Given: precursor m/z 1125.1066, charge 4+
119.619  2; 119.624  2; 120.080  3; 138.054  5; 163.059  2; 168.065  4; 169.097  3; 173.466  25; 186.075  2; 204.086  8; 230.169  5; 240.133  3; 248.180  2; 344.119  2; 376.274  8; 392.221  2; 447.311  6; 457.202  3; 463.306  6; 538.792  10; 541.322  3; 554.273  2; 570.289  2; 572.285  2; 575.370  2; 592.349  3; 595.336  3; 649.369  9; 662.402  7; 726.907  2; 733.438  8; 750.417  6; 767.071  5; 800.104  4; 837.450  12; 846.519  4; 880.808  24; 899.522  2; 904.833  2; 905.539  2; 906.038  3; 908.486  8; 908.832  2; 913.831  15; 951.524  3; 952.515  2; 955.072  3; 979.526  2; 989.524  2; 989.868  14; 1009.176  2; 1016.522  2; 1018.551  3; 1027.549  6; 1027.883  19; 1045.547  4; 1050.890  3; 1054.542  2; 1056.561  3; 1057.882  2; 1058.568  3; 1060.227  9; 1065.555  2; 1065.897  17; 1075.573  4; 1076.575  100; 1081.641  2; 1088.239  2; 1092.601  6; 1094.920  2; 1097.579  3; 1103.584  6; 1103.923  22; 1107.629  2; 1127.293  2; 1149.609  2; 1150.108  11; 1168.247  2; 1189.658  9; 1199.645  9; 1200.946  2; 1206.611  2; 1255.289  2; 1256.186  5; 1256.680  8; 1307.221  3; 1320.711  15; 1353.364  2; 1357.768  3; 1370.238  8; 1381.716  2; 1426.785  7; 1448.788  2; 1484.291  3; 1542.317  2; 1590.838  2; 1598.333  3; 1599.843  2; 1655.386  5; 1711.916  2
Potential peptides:
- (+229.16)-HK(+229.16)IEDELEK(+229.16)VC(+57.02)N(+0.98)DVLEVLDNNLIPAASTGESK(+229.16)	0.98
Mods: a TMT 6/10/11-plex tag on the N-terminus, a TMT 6/10/11-plex tag on K2, a TMT 6/10/11-plex tag on K9, carbamidomethylation on C11, deamidation on N12 and a TMT 6/10/11-plex tag on K32 | Mass error: -3.5 ppm | Bond coverage: 24 of 31 | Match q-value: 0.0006 | Source protein: 14-3-3 domain-containing protein (CTHT_0054160, G0SBN0) | Organism: Chaetomium thermophilum | Measured neutral mass: 4496.397 Da
Ions assigned: internal PA at 169.097 | intact tag at 230.169 | internal PAA at 240.133 | internal DNN at 344.119 | y1 at 376.274 | internal LDNN at 457.202 | y2 at 463.306 | y9(2+) at 538.792 | b5(2+) at 541.322 | y3 at 592.349 | y10(2+) at 595.336 | y4 at 649.369 | b8(2+) at 726.907 | y5 at 750.417 | b13(3+) at 767.071 | b14(3+) at 800.104 | y6 at 837.450 | b16(3+) at 880.808 | b9(2+) at 905.539 | b9(2+) isotope at 906.038 | y7 at 908.486 | b17(3+) at 913.831 | b18(3+) at 951.524 | b10(2+) at 955.072 | y8 at 979.526 | b19(3+) at 989.868 | b20(3+) at 1027.883 | y9-H2O at 1058.568 | b21(3+) at 1065.897 | y9 at 1076.575 | b5 at 1081.641 | b12(2+) at 1092.601 | b22(3+) at 1103.584 | b22(3+) isotope at 1103.923 | b13(2+) at 1150.108 | y10 at 1189.658 | b14(2+) at 1199.645 | y21-NH3(2+) at 1206.611 | b15(2+) at 1256.186 | b15(2+) isotope at 1256.680 | b16(2+) at 1320.711 | b17(2+) at 1370.238 | b18(2+) at 1426.785 | b19(2+) at 1484.291 | b21(2+) at 1598.333

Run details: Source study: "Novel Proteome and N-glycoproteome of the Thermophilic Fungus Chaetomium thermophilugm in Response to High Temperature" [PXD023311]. Organism: Thermochaetoides thermophila. Proteins were cut into peptides with trypsin. Measured on Q Exactive Plus (HCD).